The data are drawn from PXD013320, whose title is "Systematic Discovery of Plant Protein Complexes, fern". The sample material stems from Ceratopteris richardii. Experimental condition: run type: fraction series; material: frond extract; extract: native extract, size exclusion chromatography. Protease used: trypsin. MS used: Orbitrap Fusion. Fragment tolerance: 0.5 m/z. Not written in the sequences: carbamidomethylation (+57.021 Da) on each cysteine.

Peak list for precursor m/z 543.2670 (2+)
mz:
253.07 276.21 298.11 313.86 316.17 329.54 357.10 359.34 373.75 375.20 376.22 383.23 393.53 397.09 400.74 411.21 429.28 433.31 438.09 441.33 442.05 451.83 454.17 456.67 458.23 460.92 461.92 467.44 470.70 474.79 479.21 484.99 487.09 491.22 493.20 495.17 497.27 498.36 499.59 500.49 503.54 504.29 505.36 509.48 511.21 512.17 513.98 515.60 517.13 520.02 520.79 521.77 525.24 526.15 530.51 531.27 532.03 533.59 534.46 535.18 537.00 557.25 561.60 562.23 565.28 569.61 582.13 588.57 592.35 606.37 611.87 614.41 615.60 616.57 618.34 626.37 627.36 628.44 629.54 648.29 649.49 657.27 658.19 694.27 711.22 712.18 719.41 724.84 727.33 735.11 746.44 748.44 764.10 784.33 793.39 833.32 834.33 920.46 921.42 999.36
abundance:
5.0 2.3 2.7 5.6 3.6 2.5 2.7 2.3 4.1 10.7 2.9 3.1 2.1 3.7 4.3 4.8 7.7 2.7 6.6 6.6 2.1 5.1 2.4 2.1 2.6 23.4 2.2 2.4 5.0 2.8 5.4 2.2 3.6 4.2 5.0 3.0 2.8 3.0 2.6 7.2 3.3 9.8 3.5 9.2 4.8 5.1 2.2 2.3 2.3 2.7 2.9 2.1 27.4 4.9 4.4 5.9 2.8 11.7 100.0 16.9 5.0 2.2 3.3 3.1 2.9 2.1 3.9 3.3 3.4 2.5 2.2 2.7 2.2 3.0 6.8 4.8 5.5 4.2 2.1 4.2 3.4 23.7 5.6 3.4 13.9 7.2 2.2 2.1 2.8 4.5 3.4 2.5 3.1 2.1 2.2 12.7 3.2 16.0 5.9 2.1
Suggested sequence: KFVEGSANSF
Probability: 99%
PTMs: none
Elemental formula: C49H72N12O16
Theoretical neutral mass: 1084.5189 Da
Matched intensity: 48%
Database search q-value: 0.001
From protein: 23 kDa subunit of oxygen evolving system of photosystem II (KP509_27G052700, A0A8T2RIV1)
Position in protein: 318-327
Protein's organism: Ceratopteris richardii
Measured neutral mass: 1084.519 Da
Termini: one end was not made by the enzyme
Order not shown by the fragments: K1-F2
Ions assigned: precursor-H2O^2 at 534.46, y5 at 525.24, b9^2 at 460.92, precursor-NH3^2 at 535.18, b9 at 920.46, y7 at 711.22, b8 at 833.32, b3 at 375.20, b4 at 504.29, y7 13C at 712.18, y4 at 438.09, b9 13C at 921.42, y2 at 253.07, y5 13C at 526.15, b6 at 648.29, b4 13C at 505.36, y7-NH3 at 694.27, b8 13C at 834.33, b3 13C at 376.22, b2 at 276.21, b7 at 719.41